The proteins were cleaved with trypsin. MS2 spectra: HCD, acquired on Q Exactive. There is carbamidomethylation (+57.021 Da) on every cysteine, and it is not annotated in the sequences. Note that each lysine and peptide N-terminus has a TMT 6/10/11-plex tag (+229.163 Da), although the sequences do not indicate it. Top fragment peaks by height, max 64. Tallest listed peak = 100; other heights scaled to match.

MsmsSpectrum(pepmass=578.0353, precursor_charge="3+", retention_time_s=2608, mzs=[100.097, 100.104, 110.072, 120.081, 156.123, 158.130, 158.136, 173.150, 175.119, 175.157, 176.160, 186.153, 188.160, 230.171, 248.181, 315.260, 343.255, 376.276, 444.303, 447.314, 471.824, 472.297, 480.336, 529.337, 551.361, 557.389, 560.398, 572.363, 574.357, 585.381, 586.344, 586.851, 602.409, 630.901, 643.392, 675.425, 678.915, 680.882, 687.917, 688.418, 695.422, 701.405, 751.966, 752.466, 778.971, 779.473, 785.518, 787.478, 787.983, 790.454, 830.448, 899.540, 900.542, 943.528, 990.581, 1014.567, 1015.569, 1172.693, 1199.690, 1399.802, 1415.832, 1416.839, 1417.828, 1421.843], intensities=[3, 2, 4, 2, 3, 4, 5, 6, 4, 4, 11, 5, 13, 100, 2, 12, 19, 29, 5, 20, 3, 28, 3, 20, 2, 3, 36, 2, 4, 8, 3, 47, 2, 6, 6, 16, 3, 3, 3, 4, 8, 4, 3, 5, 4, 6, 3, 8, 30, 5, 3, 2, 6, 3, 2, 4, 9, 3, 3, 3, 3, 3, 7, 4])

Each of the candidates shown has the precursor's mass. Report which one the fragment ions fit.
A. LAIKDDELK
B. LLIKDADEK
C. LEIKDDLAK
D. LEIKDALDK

The answer is LEIKDDLAK, option C. b and y ions matched: 4 for A, 4 for B, 17 for C and 12 for D.

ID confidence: 0.99
Ions assigned: 230.17 is intact tag, 315.26 is a1, 343.26 is b1, 376.28 is y1, 444.30 is a2, 447.31 is y2, 471.82 is b4 2+, 472.30 is b2, 529.34 is b5 2+, 557.39 is a3, 560.40 is y3, 572.36 is precursor-NH3 3+, 574.36 is y6 2+, 585.38 is b3, 586.85 is b6 2+, 630.90 is y7 2+, 643.39 is b7 2+, 675.43 is y4, 678.92 is b8 2+, 695.42 is y8 2+, 701.41 is internal IKDD, 790.45 is y5, 1172.69 is b6